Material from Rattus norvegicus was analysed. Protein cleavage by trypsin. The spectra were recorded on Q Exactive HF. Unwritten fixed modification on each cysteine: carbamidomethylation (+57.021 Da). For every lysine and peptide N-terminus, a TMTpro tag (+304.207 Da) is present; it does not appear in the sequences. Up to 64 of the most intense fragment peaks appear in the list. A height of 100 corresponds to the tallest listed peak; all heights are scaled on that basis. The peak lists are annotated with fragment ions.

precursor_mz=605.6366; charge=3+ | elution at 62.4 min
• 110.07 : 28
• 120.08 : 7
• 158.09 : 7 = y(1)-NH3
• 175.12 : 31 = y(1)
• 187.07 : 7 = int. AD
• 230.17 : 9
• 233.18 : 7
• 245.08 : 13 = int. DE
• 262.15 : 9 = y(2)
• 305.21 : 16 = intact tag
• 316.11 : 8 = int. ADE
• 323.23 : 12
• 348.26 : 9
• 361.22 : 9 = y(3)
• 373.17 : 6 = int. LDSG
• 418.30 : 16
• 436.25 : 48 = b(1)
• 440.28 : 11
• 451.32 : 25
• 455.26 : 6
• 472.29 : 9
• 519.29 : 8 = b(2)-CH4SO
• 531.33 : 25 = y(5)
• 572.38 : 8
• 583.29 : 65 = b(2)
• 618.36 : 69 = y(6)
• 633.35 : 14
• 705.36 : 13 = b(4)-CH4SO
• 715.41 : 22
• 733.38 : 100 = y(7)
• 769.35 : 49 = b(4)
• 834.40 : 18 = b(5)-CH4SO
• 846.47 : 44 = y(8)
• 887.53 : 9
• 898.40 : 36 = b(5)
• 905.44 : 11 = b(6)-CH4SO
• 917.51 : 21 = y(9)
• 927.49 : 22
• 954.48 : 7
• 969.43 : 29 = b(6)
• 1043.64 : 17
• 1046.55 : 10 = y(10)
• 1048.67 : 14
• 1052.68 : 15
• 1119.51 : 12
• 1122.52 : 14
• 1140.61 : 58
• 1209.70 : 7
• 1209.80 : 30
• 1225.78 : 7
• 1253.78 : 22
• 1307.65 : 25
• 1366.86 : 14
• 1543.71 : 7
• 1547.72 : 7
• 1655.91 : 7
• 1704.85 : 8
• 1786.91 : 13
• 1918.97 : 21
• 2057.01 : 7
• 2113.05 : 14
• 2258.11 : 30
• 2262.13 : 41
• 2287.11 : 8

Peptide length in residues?
14 residues.

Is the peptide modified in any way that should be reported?
Yes, this peptide carries oxidation on M2.

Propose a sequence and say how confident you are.
MM(+15.99)ADEALDSGLVSR
Match probability: 0.99
Close rivals: none close

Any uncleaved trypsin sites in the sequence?
No missed cleavages.